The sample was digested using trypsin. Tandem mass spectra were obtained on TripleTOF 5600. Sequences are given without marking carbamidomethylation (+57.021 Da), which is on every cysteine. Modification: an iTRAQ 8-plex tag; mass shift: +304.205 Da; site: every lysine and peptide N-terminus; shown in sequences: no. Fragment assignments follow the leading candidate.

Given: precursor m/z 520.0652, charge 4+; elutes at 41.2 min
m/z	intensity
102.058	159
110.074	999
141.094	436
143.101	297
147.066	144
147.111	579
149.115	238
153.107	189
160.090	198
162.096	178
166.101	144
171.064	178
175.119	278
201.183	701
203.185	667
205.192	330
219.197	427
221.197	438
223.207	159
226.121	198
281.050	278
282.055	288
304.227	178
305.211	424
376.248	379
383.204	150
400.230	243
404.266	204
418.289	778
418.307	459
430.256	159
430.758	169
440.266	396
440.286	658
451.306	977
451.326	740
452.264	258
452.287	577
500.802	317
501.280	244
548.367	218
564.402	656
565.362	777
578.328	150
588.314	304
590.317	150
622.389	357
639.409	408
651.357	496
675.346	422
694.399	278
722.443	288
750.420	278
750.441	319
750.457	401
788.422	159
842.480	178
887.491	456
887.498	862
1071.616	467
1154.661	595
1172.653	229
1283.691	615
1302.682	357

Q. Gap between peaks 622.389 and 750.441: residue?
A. A gap of 128.052 fits glutamine (Q), residue mass 128.059.

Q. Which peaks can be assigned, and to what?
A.
y1 +K: 451.326
y2 +L: 564.402
b1 +L: 418.289
b2 +F: 565.362
b3 +G: 622.389
b4 +Q: 750.441
b5 +H: 887.498
b6++ +L: 500.802
b7 +A: 1071.616
b8 +T: 1172.653
b9++ +E: 651.357
b8-H2O: 1154.661
b8-NH3++: 578.328
b9-H2O: 1283.691
a4: 722.443
imm(H): 110.074
tag ion: 305.211

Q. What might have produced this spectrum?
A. LFGQHLATEVILK, 0.99

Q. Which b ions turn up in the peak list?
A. b1, b2, b3, b4, b5, b6, b7, b8 and b9.

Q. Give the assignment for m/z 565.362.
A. The ion b2 gives the peak at m/z 565.362; it corresponds to the first 2 residues (LF), charge 1+.

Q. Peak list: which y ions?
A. y1 and y2.